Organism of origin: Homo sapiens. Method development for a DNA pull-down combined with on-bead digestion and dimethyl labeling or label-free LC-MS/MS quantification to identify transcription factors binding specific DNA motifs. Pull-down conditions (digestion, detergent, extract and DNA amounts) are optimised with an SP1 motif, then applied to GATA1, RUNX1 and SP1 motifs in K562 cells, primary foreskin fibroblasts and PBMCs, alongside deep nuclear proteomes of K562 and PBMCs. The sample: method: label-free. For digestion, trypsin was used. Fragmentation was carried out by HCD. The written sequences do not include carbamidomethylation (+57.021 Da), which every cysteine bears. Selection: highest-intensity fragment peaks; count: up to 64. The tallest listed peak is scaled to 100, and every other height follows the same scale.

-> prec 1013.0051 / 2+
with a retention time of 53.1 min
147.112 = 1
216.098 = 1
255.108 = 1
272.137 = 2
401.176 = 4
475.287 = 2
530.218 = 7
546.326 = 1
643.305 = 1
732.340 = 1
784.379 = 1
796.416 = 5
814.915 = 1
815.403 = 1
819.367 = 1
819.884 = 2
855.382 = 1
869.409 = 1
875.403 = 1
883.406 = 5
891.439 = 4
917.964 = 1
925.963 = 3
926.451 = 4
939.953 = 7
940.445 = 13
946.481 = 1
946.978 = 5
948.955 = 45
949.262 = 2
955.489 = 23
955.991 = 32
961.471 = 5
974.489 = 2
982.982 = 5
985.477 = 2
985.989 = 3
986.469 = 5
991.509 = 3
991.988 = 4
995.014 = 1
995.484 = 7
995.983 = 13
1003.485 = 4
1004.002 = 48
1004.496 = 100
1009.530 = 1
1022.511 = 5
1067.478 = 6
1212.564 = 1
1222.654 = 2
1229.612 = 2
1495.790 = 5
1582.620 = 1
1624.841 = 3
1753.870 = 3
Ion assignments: y1 +K (147.11); y4 +SQL (475.29); y5 +A (546.33); y7 +YS (796.42); y9 +PE (1022.51); y13 (1495.79); y14 +E (1624.84); y15 +E (1753.87); y16²⁺ +R (955.49); b2 +N(+0.98)R (272.14); b3 +E (401.18); b4 +E (530.22); b5 +L (643.31); b8 +GFR (1003.49); b14²⁺ (819.37); b15²⁺ +Q (883.41); b16²⁺ +L (939.95); y16-H2O²⁺ (946.48); y16-NH3²⁺ (946.98); b2-NH3 (255.11); b8-H2O (985.48); b8-NH3 (986.47); b10-NH3 (1212.56); prec-H2O²⁺ (1004.00); prec-NH3²⁺ (1004.50); internal SQ (216.10); y16²⁺ iso1 (955.99)
Top candidate: N(+0.98)REELGFRPEYSASQLK
Est. probability: 99%
Other contenders: none close
Elemental formula: C88H137N25O30; Monoisotopic mass: 2023.9963 Da; Precursor error: -0.3 ppm; Matched intensity: 66%; Bond coverage: 12 of 16; Taxon: Homo sapiens; Order not shown by the fragments: G6-R8, P9-E10, Y11-S12